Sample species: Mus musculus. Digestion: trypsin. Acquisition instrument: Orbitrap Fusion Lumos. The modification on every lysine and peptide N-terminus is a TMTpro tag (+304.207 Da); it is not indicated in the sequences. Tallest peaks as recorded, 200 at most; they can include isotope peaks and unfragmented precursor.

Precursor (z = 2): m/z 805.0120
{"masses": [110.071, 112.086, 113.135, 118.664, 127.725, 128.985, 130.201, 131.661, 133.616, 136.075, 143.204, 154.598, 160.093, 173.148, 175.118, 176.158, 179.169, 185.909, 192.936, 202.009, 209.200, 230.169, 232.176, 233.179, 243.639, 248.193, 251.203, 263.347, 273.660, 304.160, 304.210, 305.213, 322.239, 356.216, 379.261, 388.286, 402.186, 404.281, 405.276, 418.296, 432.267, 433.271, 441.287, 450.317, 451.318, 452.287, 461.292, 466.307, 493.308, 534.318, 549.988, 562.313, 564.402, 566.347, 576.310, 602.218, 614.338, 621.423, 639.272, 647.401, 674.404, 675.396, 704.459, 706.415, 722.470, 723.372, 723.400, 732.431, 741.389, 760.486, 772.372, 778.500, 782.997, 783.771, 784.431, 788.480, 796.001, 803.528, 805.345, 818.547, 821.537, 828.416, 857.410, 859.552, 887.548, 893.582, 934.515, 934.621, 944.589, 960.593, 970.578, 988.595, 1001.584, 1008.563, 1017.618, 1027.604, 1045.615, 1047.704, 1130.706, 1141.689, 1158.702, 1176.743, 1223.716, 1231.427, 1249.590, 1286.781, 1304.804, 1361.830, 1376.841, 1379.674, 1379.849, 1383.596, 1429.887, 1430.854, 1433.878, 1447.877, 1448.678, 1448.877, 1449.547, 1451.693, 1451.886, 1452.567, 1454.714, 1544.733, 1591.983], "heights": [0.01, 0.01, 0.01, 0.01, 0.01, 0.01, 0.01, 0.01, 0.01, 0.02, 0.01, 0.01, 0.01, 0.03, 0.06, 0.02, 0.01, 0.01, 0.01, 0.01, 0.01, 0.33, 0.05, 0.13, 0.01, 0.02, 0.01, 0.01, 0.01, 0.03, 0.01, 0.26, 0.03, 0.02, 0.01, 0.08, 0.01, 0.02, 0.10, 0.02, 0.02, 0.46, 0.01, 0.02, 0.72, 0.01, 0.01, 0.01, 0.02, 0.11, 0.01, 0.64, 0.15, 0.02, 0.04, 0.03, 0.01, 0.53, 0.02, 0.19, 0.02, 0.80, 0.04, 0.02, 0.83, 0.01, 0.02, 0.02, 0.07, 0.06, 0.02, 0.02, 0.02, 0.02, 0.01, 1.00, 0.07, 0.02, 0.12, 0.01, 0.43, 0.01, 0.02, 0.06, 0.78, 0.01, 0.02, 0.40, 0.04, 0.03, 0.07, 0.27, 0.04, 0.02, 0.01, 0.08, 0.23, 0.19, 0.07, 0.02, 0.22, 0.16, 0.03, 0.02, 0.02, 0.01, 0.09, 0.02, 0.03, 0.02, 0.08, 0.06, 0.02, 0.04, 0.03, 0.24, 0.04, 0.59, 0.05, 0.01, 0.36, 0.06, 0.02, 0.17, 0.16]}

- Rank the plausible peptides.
  QEILVTGIK, 0.99

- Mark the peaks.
  intact tag 305.213
internal EIL 356.216
a1 405.276
b1 433.271
y1 451.318
a2 534.318
b2 562.313
y2 564.402
y3 621.423
a3 647.401
b3 675.396
y4-H2O 704.459
y4 722.470
a4 760.486
b4 788.480
precursor-H2O++ 796.001
y5 821.537
a5 859.552
b5 887.548
y6 934.621
a6 960.593
b6-H2O 970.578
b6 988.595
a7 1017.618
b7-H2O 1027.604
b7 1045.615
y7 1047.704
a8 1130.706
b8 1158.702
y8 1176.743

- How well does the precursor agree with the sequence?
  m/z (calc) = 805.0126; error = -0.8 ppm.

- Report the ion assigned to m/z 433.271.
  It is b1 at m/z 433.271: the first residue (Q), charge 1+.

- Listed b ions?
  b1, b2, b3, b4, b5, b6, b7 and b8.